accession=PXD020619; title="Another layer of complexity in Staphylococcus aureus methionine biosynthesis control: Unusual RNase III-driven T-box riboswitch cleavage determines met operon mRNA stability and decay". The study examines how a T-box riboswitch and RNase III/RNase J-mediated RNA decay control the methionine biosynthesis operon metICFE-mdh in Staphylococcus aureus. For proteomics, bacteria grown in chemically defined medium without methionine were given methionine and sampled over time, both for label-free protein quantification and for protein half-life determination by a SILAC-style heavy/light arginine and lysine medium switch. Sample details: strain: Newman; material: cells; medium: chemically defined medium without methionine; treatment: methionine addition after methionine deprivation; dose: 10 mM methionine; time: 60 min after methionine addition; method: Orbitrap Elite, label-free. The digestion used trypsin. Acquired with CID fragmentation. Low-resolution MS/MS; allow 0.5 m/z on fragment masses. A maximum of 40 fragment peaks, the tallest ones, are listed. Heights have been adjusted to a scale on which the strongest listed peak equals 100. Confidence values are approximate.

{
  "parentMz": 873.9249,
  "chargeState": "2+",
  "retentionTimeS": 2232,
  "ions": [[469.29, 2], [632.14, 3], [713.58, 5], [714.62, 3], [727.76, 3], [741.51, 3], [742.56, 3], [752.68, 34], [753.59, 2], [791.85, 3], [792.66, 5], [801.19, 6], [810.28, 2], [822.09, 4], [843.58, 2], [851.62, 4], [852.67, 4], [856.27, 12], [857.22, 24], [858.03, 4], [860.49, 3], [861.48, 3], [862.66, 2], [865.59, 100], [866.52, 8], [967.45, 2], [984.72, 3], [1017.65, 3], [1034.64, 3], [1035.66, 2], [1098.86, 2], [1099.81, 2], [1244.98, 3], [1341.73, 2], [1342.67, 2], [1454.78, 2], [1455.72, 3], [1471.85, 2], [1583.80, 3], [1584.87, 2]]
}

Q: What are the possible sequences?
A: QDNQYNDRPLNIEK, 99%

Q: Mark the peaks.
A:
* 469.29 = b4-NH3
* 713.58 = y6
* 714.62 = y6 13C
* 752.68 = y12²⁺
* 810.28 = y13²⁺
* 851.62 = y7-H2O
* 852.67 = y7-NH3
* 860.49 = b7-H2O
* 861.48 = b7-NH3
* 984.72 = y8
* 1017.65 = b8-NH3
* 1034.64 = b8
* 1035.66 = b8 13C
* 1341.73 = b11-NH3
* 1342.67 = b11-NH3 13C
* 1454.78 = b12-NH3
* 1455.72 = b12-NH3 13C
* 1471.85 = b12
* 1583.80 = b13-NH3
* 1584.87 = b13-NH3 13C

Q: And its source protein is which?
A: Mannose-6-phosphate isomerase (manA1, A0A0H3K9U0), residues 196 to 209.

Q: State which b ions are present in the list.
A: b8 and b12.